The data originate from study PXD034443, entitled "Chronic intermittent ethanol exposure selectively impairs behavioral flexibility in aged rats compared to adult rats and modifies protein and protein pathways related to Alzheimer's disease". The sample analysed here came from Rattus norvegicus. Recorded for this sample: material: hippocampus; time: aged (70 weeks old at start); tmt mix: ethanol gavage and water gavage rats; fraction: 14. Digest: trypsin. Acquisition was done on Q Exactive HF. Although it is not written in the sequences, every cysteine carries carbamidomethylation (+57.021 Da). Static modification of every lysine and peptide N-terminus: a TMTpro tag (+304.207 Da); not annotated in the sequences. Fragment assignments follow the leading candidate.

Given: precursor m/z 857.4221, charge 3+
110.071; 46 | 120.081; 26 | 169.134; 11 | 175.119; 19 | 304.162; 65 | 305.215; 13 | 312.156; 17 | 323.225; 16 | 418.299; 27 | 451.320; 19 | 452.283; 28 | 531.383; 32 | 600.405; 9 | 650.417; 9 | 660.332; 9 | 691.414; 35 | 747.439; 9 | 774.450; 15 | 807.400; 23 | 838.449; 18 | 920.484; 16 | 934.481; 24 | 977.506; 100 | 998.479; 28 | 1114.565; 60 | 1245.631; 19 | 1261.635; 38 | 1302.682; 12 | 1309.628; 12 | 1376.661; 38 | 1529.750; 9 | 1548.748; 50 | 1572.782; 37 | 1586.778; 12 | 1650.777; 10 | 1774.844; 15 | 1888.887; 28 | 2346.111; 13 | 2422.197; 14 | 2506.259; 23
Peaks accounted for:
175.119: y1
304.162: y2
660.332: y5
807.400: y6
920.484: y7
977.506: y8
1114.565: y9
1261.635: y10
1376.661: y11
1572.782: y13
418.299: b1
531.383: b2
691.414: b3
838.449: b4
998.479: b5
1309.628: b8
1650.777: b11
774.450: b4-CH4SO
934.481: b5-CH4SO
1245.631: b8-CH4SO
1529.750: b10-CH4SO
1586.778: b11-CH4SO
312.156: int PVD
110.071: H immonium
120.081: F immonium
305.215: intact tag
Hits:
* LLCM[Oxidation]CPVDFHGIFQLDER, 99%
Modified residues: oxidation on M4
Chemical formula: C107[13C]7H177N27[15N]2O32S3
Calculated mass: 2569.2452 Da
Precursor mass error: -0.3 ppm
Explained intensity: 74%
From protein: Phosphatidylinositol 4-kinase alpha (Pi4ka, O08662)
Taxon: Rattus norvegicus